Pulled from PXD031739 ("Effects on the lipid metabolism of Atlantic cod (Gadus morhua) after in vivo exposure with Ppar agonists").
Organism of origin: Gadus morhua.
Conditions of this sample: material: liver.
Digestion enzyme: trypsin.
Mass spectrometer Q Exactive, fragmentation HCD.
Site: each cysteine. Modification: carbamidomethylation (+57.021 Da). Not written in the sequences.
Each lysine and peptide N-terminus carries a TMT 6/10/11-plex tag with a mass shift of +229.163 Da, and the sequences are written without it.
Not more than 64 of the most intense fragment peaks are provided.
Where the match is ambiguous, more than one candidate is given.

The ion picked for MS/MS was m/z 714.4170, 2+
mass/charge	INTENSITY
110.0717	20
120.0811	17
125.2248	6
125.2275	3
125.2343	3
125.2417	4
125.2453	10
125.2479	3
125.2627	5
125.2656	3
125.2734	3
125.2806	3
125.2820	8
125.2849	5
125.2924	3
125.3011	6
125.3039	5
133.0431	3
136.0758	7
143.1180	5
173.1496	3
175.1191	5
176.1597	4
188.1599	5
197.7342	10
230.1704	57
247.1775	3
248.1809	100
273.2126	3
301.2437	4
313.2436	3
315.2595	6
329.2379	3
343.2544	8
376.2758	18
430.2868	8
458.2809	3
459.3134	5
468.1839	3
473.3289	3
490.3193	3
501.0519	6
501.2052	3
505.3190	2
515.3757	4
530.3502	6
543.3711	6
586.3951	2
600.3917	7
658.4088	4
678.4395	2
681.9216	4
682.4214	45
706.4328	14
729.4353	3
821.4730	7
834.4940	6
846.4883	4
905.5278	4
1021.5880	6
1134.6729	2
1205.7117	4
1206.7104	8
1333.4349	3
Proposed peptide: LSLYQAM(ox)K, 0.35; else ISIYQAM(ox)K, 0.30; else LSIYQAM(ox)K, 0.30
Mass alone cannot separate the I and L versions.
Neutral mass: 1426.819 Da
Assignments, assuming the first:
| m/z | ion |
|---|---|
| 230.1704 | tag ion |
| 682.4214 | p-CH4SO++ |
| 376.2758 | y1 |
| 706.4328 | b4 |
| 343.2544 | b1 |
| 430.2868 | b2 |
| 136.0758 | Y immonium |
| 821.4730 | y5-CH4SO |
| 1021.5880 | y7-CH4SO |
| 315.2595 | a1 |
| 530.3502 | y3-CH4SO |
| 834.4940 | b5 |
| 543.3711 | b3 |
| 459.3134 | y2-CH4SO |
| 658.4088 | y4-CH4SO |
| 515.3757 | a3 |
| 905.5278 | b6 |
| 678.4395 | a4 |